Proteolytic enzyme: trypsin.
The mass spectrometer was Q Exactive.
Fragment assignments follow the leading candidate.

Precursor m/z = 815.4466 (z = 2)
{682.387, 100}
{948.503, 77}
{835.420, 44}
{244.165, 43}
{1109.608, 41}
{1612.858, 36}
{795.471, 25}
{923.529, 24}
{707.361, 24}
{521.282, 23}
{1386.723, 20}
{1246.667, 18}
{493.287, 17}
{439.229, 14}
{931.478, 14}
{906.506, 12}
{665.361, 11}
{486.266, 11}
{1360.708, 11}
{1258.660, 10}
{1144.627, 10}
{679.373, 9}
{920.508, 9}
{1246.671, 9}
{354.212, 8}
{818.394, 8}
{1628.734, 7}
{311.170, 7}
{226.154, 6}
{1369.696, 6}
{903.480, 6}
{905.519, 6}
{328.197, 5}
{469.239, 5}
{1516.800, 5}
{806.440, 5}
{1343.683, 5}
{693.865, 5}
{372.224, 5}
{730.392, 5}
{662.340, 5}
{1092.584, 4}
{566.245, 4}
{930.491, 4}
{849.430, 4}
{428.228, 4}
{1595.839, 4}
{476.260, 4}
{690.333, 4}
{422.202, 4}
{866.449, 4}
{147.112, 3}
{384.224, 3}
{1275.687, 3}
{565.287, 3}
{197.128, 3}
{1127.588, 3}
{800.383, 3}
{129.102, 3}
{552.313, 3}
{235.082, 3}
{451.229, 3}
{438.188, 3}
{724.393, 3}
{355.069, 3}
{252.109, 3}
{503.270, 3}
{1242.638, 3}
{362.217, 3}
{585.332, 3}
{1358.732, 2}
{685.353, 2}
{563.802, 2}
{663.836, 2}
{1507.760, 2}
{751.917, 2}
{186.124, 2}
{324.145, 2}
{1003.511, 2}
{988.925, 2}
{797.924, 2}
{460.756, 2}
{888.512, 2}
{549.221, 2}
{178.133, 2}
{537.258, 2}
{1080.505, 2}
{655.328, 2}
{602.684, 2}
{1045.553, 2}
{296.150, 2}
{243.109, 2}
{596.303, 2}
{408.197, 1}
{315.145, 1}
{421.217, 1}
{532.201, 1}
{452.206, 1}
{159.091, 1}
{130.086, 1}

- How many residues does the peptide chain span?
  It has 14 residues.

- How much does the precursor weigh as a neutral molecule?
  Evaluating 2 × (m/z − 1.00728) gives 1628.879 Da.

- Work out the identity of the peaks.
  {"147.112": "y1", "244.165": "y2", "372.224": "y3", "486.266": "y4", "585.332": "y5", "682.387": "y6", "795.471": "y7", "923.529": "y8", "1109.608": "y9", "1246.671": "y10", "1360.708": "y11", "730.392": "y12(2+)", "1516.800": "y13", "384.224": "b4", "521.282": "b5", "707.361": "b6", "835.420": "b7", "948.503": "b8", "1045.553": "b9", "1144.627": "b10", "1258.660": "b11", "1386.723": "b12", "693.865": "b12(2+)", "129.102": "y1-H2O", "130.086": "y1-NH3", "226.154": "y2-H2O", "354.212": "y3-H2O", "469.239": "y4-NH3", "665.361": "y6-NH3", "906.506": "y8-NH3", "1092.584": "y9-NH3", "1343.683": "y11-NH3", "503.270": "b5-H2O", "690.333": "b6-NH3", "818.394": "b7-NH3", "930.491": "b8-H2O", "931.478": "b8-NH3", "1127.588": "b10-NH3", "1369.696": "b12-NH3", "685.353": "b12-NH3(2+)", "493.287": "a5", "920.508": "a8", "1358.732": "a12", "806.440": "parent-H2O(2+)", "197.128": "int. PV", "243.109": "int. NQ", "252.109": "int. NH", "296.150": "int. HW-CO", "311.170": "int. PVN", "315.145": "int. WQ", "324.145": "int. HW", "408.197": "int. GVNH", "428.228": "int. WQI", "438.188": "int. NHW", "439.229": "int. PVNQ", "452.206": "int. HWQ", "537.258": "int. VNHW", "565.287": "int. HWQI", "566.245": "int. NHWQ", "159.091": "imm(W)"}

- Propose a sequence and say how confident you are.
  LGVNHWQIPVNQPK (prob. 0.99)

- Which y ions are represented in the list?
  y1, y2, y3, y4, y5, y6, y7, y8, y9, y10, y11, y12 and y13.